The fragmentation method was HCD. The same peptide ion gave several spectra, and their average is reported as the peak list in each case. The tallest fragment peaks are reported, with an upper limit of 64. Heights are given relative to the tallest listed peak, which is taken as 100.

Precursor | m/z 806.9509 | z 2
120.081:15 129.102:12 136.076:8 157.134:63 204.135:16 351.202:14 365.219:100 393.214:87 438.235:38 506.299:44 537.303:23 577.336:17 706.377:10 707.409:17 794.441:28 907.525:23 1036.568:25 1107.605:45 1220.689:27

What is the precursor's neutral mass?
Taking the proton mass 1.00728 off the m/z and then multiplying by 2 gives 1611.887 Da.

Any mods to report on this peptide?
Yes. To be listed: cyclisation to pyroglutamate on E1.

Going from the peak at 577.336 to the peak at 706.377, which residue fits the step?
Here the gap is 129.041, a match for glutamate (E) with its residue mass of 129.043.

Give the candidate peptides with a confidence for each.
E(-18.01)PAILAEISGIVSFGK
ID confidence: 99%

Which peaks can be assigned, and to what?
F immonium = 120.081 | y1-H2O = 129.102 | y2 = 204.135 | y3 = 351.202 | a4 = 365.219 | b4 = 393.214 | y4 = 438.235 | b5 = 506.299 | y5 = 537.303 | b6 = 577.336 | b7 = 706.377 | y7 = 707.409 | y8 = 794.441 | y9 = 907.525 | y10 = 1036.568 | y11 = 1107.605 | y12 = 1220.689

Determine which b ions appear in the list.
b4, b5, b6 and b7.

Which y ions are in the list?
y2, y3, y4, y5, y7, y8, y9, y10, y11 and y12.

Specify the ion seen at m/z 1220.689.
m/z 1220.689 is labelled y12, which refers to the last 12 residues (LAEISGIVSFGK), charge 1+.

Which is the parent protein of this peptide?
DNA-directed RNA polymerase subunit beta' (rpoC, P0A8T7), residues 1152 to 1167.